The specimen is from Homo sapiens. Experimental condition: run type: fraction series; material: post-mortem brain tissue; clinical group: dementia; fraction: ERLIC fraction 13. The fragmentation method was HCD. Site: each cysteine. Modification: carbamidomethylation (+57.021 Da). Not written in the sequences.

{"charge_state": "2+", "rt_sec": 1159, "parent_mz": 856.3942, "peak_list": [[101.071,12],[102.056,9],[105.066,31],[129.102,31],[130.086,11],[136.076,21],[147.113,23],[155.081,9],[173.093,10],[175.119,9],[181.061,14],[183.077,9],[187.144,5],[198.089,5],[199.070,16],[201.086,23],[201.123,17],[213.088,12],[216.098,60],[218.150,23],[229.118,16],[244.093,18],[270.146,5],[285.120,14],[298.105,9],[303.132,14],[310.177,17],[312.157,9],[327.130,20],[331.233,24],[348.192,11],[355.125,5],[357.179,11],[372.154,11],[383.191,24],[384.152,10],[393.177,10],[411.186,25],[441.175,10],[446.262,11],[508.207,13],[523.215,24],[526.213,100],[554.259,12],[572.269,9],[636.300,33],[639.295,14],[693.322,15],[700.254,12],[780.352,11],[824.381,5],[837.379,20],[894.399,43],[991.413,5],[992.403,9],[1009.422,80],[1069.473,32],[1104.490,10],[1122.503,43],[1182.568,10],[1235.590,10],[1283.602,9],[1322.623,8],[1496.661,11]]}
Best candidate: SQSSSLLN[Deamidated]GGSGPGGDYK
Estimated confidence: very high, 99%
Modified residues: deamidation on N8
Molecular formula: C70H110N20O30
Mass error: +2.4 ppm
Matched intensity: 51%
Bonds covered: 13 of 17
Protein: Neurofilament medium polypeptide (NEFM, P07197)
Taxon: Homo sapiens
Order not fixed by the main ion series: S1-Q2, P13-D16
Assigned peaks: 101.071 = immonium Q, 129.102 = y1-H2O, 130.086 = y1-NH3, 136.076 = immonium Y, 147.113 = y1, 155.081 = int. GP, 198.089 = b2-H2O, 199.070 = b2-NH3, 201.123 = int. SL, 216.098 = b2, 229.118 = int. LN[Deamidated], 285.120 = b3-H2O, 303.132 = b3, 310.177 = y2, 327.130 = int. PGGD, 372.154 = b4-H2O, 572.269 = b6-H2O, 636.300 = y6, 693.322 = y7, 780.352 = y8, 837.379 = y9, 894.399 = y10, 991.413 = y11-H2O, 992.403 = y11-NH3, 1009.422 = y11, 1104.490 = y12-H2O, 1122.503 = y12, 1235.590 = y13, 1322.623 = y14